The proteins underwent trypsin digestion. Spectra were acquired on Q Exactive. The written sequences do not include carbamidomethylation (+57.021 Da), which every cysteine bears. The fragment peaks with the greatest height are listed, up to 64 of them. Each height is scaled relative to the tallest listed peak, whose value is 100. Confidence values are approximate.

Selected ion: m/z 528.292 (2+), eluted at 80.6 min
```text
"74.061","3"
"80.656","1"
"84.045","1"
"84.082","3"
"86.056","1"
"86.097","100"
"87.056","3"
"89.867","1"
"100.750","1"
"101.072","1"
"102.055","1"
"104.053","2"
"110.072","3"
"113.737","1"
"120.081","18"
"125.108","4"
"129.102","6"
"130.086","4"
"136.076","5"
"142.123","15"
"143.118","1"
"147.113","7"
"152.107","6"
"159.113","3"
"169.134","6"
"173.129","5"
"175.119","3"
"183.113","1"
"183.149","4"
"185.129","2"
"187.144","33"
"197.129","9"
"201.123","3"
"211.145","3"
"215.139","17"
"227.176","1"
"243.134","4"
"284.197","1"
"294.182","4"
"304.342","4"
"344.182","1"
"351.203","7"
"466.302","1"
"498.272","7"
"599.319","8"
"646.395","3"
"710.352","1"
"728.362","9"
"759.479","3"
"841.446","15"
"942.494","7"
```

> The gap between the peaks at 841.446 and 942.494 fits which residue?
gap=101.048; residue=threonine (T); residue mass=101.048

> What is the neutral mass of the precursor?
The m/z less the proton mass (1.00728), all multiplied by 2, is 1054.569 Da.

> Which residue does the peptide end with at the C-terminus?
Lysine, K.

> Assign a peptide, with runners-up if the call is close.
1) LTLETFGFK, 0.99

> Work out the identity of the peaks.
74.061 = imm. T; 84.045 = imm. E-H2O; 84.082 = imm. K-NH3; 86.097 = imm. L/I; 102.055 = imm. E; 120.081 = imm. F; 129.102 = y1-H2O; 130.086 = y1-NH3; 147.113 = y1; 187.144 = a2; 197.129 = b2-H2O; 215.139 = b2; 243.134 = int LE; 294.182 = y2; 344.182 = int TLE; 351.203 = y3; 498.272 = y4; 599.319 = y5; 710.352 = y6-H2O; 728.362 = y6; 841.446 = y7; 942.494 = y8

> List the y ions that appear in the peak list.
y1, y2, y3, y4, y5, y6, y7 and y8.